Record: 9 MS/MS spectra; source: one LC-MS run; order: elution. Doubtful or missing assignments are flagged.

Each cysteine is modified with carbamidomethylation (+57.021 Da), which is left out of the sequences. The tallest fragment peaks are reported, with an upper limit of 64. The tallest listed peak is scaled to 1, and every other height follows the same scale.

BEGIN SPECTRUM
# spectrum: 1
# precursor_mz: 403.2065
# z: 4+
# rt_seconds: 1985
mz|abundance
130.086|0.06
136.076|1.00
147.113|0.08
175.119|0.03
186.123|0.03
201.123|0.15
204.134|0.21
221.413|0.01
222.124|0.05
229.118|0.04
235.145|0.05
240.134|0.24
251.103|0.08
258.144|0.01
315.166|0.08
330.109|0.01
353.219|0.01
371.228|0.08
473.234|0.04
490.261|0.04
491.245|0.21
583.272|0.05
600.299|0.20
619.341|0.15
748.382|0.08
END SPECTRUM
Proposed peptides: {"KQ[Deamidated]INDYVEKGTQ[Deamidated]GK": 0.95}
Molecular formula: C69H112N18O26; Share of listed intensity explained: 91%; Backbone bonds with an ion: 8 of 13
Fragment matches: 130.086 -> y1-NH3; 136.076 -> imm Y; 147.113 -> y1; 186.123 -> y2-H2O; 201.123 -> internal VE-CO; 204.134 -> y2; 229.118 -> internal VE; 240.134 -> b2-H2O; 258.144 -> b2; 315.166 -> y3-H2O; 353.219 -> b3-H2O; 371.228 -> b3; 473.234 -> y5-H2O; 491.245 -> y5; 583.272 -> b5-NH3; 600.299 -> b5; 619.341 -> y6; 748.382 -> y7

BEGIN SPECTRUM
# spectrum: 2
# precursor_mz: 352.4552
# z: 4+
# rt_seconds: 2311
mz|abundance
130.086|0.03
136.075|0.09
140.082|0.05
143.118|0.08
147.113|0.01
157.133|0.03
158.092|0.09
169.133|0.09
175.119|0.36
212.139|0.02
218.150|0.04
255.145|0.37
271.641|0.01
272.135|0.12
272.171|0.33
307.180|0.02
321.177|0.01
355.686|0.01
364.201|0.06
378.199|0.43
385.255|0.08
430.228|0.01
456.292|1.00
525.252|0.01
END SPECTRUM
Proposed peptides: {"RN[Deamidated]RNVNPVALPR": 0.80, "RNRN[Deamidated]VNPVALPR": 0.10}
Fragment matches (first sequence): 158.092 -> y1-NH3; 175.119 -> y1; 255.145 -> y2-NH3; 271.641 -> b4^2; 272.135 -> b2; 272.171 -> y2; 321.177 -> b5^2; 378.199 -> b6^2; 385.255 -> y3; 456.292 -> y4; 525.252 -> b4-NH3

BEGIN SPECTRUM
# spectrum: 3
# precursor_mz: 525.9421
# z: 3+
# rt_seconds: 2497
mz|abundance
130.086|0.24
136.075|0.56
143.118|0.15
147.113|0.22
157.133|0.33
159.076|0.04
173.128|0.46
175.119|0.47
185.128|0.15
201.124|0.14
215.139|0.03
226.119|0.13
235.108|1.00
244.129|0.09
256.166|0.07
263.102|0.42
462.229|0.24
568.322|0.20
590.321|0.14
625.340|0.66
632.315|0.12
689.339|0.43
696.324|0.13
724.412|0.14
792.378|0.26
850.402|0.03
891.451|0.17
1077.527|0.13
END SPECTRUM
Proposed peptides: {"AAIN[Deamidated]KWVSN[Deamidated]KTEGR": 0.95}
Molecular formula: C68H110N20O23; Share of listed intensity explained: 21%; Backbone bonds with an ion: 7 of 13
Fragment matches: 175.119 -> y1; 256.166 -> b3; 462.229 -> y4; 590.321 -> y5; 792.378 -> y7; 891.451 -> y8; 1077.527 -> y9

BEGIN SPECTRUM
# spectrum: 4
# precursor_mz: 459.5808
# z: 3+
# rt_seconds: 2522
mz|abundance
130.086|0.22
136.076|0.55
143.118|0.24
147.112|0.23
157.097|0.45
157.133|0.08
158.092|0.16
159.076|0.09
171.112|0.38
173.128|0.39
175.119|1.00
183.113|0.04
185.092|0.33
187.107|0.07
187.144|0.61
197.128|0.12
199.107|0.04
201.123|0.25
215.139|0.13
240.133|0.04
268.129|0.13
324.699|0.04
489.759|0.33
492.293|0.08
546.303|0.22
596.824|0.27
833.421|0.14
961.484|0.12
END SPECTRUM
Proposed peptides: {"SPTLGASN[Deamidated]RAFVR": 0.95}
Molecular formula: C59H97N19O19; Share of listed intensity explained: 72%; Backbone bonds with an ion: 6 of 12
Fragment matches: 143.118 -> internal LG-CO; 157.097 -> a2; 158.092 -> y1-NH3; 159.076 -> internal AS; 171.112 -> internal LG; 175.119 -> y1; 185.092 -> b2; 187.144 -> internal TL-CO; 197.128 -> internal TL-H2O; 199.107 -> internal PT; 215.139 -> internal TL; 268.129 -> b3-H2O; 324.699 -> y5^2; 489.759 -> y9^2; 492.293 -> y4; 546.303 -> y10^2; 596.824 -> y11^2; 833.421 -> y7-NH3; 961.484 -> y9-NH3

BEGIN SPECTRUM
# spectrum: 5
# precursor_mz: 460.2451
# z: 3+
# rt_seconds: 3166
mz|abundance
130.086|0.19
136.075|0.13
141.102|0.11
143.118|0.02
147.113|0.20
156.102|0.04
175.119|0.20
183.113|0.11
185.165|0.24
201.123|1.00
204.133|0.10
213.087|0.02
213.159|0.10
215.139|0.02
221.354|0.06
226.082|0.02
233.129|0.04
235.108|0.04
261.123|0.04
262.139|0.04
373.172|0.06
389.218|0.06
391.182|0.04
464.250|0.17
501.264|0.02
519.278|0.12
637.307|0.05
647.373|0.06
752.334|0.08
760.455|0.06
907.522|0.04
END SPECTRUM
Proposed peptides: {"DLQN[Deamidated]FLKKEN[Deamidated]K": 0.50, "DLQ[Deamidated]NFLKKEN[Deamidated]K": 0.45}
Fragment matches (first sequence): 130.086 -> y1-NH3; 147.113 -> y1; 201.123 -> a2; 262.139 -> y2; 373.172 -> y3-H2O; 391.182 -> y3; 501.264 -> y4-H2O; 519.278 -> y4; 647.373 -> y5; 760.455 -> y6; 907.522 -> y7

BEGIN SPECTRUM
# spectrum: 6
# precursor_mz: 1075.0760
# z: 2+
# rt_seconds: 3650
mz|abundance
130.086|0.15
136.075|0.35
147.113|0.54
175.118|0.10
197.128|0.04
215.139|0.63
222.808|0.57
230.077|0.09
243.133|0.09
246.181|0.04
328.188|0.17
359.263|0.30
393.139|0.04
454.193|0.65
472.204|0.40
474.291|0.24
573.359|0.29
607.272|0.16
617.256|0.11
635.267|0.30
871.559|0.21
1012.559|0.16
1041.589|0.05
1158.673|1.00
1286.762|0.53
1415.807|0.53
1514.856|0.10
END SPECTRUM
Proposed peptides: {"Q[Deamidated]INDYVEKGTQ[Deamidated]GKIVDLVK": 0.95}
Molecular formula: C95H157N23O33; Share of listed intensity explained: 87%; Backbone bonds with an ion: 12 of 18
Fragment matches: 130.086 -> y1-NH3; 136.075 -> imm Y; 147.113 -> y1; 215.139 -> a2; 230.077 -> internal ND; 243.133 -> b2; 246.181 -> y2; 328.188 -> internal IVD; 359.263 -> y3; 393.139 -> internal NDY; 454.193 -> b4-H2O; 472.204 -> b4; 474.291 -> y4; 573.359 -> y5; 607.272 -> a5; 617.256 -> b5-H2O; 635.267 -> b5; 871.559 -> y8; 1158.673 -> y11; 1286.762 -> y12; 1415.807 -> y13

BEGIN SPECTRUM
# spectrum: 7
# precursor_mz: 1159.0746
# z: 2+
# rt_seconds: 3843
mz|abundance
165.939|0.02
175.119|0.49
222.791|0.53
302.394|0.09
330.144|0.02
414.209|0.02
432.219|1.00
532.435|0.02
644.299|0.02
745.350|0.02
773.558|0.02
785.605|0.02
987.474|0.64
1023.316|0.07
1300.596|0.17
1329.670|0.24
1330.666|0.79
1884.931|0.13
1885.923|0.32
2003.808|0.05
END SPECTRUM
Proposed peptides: {"AVSNEIVRFPTDQ[Deamidated]LTPDQER as its M+1 isotope": 0.85, "something else": 0.15}
Molecular formula: C99H158N28O36; Share of listed intensity explained: 82%; Backbone bonds with an ion: 6 of 19
Fragment matches: 175.119 -> y1; 414.209 -> y3-H2O; 432.219 -> y3; 644.299 -> y5; 745.350 -> y6; 987.474 -> y8; 1300.596 -> y11; 1329.670 -> b12; 1330.666 -> b12 13C; 1884.931 -> b17; 1885.923 -> b17 13C

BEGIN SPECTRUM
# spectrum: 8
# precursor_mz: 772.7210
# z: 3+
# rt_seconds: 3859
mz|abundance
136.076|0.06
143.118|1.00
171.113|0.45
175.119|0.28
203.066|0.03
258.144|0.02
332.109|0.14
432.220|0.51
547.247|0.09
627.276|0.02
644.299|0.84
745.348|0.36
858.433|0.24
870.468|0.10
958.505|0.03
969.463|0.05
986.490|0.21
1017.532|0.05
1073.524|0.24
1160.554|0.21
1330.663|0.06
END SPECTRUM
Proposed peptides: {"AVSN[Deamidated]EIVRFPTDQLTPDQER": 0.95}
Molecular formula: C99H158N28O36; Share of listed intensity explained: 94%; Backbone bonds with an ion: 11 of 19
Fragment matches: 143.118 -> a2; 171.113 -> b2; 175.119 -> y1; 203.066 -> internal SN[Deamidated]; 258.144 -> b3; 332.109 -> internal SN[Deamidated]E; 432.220 -> y3; 547.247 -> y4; 627.276 -> y5-NH3; 644.299 -> y5; 745.348 -> y6; 858.433 -> y7; 870.468 -> b8; 969.463 -> y8-NH3; 986.490 -> y8; 1017.532 -> b9; 1073.524 -> y18^2; 1330.663 -> b12

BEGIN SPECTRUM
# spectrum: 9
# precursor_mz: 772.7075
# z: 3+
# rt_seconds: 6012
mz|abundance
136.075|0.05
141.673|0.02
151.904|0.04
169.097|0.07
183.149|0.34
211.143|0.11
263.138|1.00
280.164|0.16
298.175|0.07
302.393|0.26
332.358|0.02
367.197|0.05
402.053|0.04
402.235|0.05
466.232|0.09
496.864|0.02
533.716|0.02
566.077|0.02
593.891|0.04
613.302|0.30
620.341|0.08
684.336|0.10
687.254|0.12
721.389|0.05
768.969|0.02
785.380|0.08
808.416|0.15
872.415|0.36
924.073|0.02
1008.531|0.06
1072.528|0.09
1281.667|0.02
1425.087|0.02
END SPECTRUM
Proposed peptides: {"N[Deamidated]N[Deamidated]NDNIFLSPLSISTAFAM[Oxidation]TK": 0.20, "NN[Deamidated]N[Deamidated]DNIFLSPLSISTAFAM[Oxidation]TK": 0.15, "NN[Deamidated]NDN[Deamidated]IFLSPLSISTAFAM[Oxidation]TK": 0.15, "N[Deamidated]NN[Deamidated]DNIFLSPLSISTAFAM[Oxidation]TK": 0.15, "something else": 0.35}
Fragment matches (first sequence): 280.164 -> internal LSP-H2O; 298.175 -> internal LSP; 402.235 -> y4-CH4SO; 466.232 -> y4; 613.302 -> y5; 620.341 -> y6-CH4SO; 684.336 -> y6; 687.254 -> b6; 721.389 -> y7-CH4SO; 785.380 -> y7; 808.416 -> y8-CH4SO; 872.415 -> y8; 1008.531 -> y10-CH4SO; 1072.528 -> y10

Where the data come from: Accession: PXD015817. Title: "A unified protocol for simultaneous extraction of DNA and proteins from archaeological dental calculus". The specimen is from Homo sapiens. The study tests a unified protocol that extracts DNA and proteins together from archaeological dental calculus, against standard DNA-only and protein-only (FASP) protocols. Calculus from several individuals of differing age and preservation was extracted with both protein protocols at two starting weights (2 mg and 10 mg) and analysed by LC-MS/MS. Recorded for this sample: material: archaeological dental calculus. The protein sample was treated with trypsin for digestion. The spectra were recorded on Q Exactive.